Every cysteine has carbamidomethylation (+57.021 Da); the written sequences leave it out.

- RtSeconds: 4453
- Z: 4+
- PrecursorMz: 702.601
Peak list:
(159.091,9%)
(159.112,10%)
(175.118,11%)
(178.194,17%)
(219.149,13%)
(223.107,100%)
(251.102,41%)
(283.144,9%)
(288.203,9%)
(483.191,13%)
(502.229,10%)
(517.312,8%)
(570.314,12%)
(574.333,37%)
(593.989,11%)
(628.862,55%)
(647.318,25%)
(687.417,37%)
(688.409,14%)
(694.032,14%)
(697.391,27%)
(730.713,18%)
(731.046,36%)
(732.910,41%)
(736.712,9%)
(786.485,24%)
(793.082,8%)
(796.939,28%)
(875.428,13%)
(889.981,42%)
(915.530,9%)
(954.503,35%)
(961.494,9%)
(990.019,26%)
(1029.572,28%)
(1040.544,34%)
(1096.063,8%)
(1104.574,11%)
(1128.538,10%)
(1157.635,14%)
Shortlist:
  SYYSVQTAEWQAHPLYGSRPTLPR (confidence 90%)
Modifications: none
Theoretical neutral mass: 2806.3827 Da
Bonds covered: 11 of 23
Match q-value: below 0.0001
Protein: Prenylcysteine oxidase 1-like (PCYOX1L, Q8NBM8)
Residues: 413-436
Species: Homo sapiens
Measured neutral mass: 2806.375 Da
Order not shown by the fragments: S1-Y2, Y3-V5, P14-P23
Marked peaks: a2 at 223.107; y11 2+ at 628.862; y15 2+ at 889.981; y13 2+ at 732.910; b2 at 251.102; y16 2+ at 954.503; y18 2+ at 1040.544; y14 2+ at 796.939; y12 2+ at 697.391; y17 2+ at 990.019; y18 3+ at 694.032; b4-H2O at 483.191; y1 at 175.118; y19 2+ at 1104.574; imm W at 159.091; y19 3+ at 736.712; y19-NH3 2+ at 1096.063

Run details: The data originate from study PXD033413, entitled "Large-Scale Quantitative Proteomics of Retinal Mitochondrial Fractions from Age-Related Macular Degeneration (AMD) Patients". Material from Homo sapiens was analysed. Proteolysis was carried out with trypsin. Tandem mass spectra were obtained on Orbitrap Fusion Lumos.